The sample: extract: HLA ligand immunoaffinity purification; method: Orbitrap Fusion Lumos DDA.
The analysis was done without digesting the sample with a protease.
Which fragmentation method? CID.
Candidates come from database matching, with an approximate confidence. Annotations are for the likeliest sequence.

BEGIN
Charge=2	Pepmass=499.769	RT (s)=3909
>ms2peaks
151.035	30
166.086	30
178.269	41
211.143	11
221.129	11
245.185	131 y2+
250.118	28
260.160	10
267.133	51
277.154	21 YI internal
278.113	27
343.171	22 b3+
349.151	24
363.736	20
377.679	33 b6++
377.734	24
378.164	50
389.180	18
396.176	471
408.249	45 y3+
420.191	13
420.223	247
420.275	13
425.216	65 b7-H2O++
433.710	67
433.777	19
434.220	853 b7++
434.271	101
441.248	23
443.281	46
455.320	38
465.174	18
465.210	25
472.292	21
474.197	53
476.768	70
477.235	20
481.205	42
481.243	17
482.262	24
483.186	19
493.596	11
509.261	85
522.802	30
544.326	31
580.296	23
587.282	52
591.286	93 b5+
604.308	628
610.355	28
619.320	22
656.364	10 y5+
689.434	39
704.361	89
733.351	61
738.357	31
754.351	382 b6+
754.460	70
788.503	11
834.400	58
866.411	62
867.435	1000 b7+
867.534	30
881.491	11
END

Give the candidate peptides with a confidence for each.
DARTFYII, fairly confident, 90%
Likely co-fragmented peptide: LPVPHPILI, charge 2, m/z 499.82; its peaks: b2+ 211.14, y4+ 455.32, b5+ 544.33, y6+ 689.43, b7+ 754.46, y7+ 788.50